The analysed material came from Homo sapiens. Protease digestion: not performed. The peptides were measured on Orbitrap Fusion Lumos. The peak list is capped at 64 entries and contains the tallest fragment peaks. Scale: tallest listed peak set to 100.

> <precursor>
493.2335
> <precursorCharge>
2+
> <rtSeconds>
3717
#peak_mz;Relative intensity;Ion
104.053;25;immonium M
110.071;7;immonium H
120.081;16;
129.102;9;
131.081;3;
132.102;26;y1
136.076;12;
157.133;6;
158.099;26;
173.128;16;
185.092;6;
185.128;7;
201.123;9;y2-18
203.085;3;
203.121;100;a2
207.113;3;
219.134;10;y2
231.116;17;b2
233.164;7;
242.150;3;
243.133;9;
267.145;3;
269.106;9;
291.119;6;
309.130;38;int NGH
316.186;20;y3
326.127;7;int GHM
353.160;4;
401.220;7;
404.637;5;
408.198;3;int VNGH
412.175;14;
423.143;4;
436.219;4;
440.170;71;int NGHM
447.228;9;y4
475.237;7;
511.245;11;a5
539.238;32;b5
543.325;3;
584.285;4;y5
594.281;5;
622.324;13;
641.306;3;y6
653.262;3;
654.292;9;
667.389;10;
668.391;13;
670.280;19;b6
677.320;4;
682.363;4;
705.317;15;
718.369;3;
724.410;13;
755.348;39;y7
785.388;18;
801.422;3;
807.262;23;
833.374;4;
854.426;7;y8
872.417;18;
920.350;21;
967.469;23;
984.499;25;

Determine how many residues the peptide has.
Length: 9 residues.

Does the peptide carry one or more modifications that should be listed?
No, nothing to report.

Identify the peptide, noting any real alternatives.
MVNGHMPSL
P(correct): 99%

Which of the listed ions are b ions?
b2, b5 and b6.